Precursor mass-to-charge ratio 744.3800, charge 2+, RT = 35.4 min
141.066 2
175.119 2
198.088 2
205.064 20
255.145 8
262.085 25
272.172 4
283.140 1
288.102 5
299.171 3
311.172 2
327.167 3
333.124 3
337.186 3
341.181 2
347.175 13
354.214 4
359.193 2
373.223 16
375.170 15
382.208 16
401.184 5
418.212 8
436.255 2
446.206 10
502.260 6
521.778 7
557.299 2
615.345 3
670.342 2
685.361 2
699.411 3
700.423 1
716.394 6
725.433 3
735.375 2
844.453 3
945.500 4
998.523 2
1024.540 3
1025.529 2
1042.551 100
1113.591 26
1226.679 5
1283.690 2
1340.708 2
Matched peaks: 175.119 y1 | 373.223 y3 | 502.260 y4 | 615.345 y5 | 716.394 y6 | 844.453 y7 | 945.500 y8 | 1042.551 y9 | 521.778 y9^2 | 1113.591 y10 | 557.299 y10^2 | 1226.679 y11 | 1283.690 y12 | 1340.708 y13 | 205.064 b2 | 262.085 b3 | 375.170 b4 | 446.206 b5 | 1024.540 y9-H2O | 1025.529 y9-NH3 | 141.066 b2-CH4SO | 198.088 b3-CH4SO | 311.172 b4-CH4SO | 382.208 b5-CH4SO | 347.175 a4 | 418.212 a5 | 735.375 p-H2O^2 | 299.171 int GGLA | 327.167 int PTQ | 670.342 int PTQTLE
Peptide: M[+15.9949]GGLAPTQTLEPTR
Est. probability: 98%
PTMs: oxidation on M1
Explained intensity: 86%
Backbone bonds with an ion: 12 of 13
Taxon: Homo sapiens
Observed mass: 1486.745 Da

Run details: This one is from Homo sapiens. Note that fragmentation was by HCD.